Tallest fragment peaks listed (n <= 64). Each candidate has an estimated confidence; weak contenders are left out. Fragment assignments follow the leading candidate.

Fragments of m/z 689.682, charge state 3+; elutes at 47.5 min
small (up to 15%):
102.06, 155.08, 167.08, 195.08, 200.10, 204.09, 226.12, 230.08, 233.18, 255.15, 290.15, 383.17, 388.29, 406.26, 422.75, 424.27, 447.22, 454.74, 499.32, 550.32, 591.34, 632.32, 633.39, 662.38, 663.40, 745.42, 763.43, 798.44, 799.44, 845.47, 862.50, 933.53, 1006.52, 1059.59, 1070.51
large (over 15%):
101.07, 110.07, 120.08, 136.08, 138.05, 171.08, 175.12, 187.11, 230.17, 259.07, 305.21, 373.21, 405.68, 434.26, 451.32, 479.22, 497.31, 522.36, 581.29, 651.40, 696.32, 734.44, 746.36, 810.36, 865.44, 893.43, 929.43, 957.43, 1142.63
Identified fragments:
101.07,imm. Q
102.06,imm. E
120.08,imm. F
305.21,cleaved tag
406.26,a1
434.26,b1
451.32,y1
454.74,y5-H2O²⁺
522.36,y2
581.29,b2
632.32,b3-CH4SO
633.39,y3-H2O
651.40,y3
696.32,b3
734.44,y4-CH4SO
746.36,b4-CH4SO
798.44,y4
810.36,b4
862.50,y5-CH4SO
893.43,b5-CH4SO
929.43,a5
933.53,y6-CH4SO
957.43,b5
1006.52,b6-CH4SO
1070.51,b6
Proposed peptide: [TMTpro]-EM[Oxidation]DNFLAQM[Oxidation]EAK[TMTpro] [0.99]
Modified residues: a TMTpro tag on the N-terminus, oxidation on M2, oxidation on M9 and a TMTpro tag on K12 | Elemental formula: C76[13C]14H145N17[15N]4O29S2 | Theoretical neutral mass: 2066.0310 Da | Bonds covered: 10 of 11 | Taxon: Homo sapiens | Precursor neutral mass: 2066.024 Da | Order taken from the database: A7-Q8

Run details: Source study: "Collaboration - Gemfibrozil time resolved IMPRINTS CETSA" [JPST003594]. The sample was taken from Homo sapiens. Recorded for this sample: strain: PC3; fraction: 5. enzyme=trypsin. For these measurements the instrument was Q Exactive and fragmentation was done by HCD.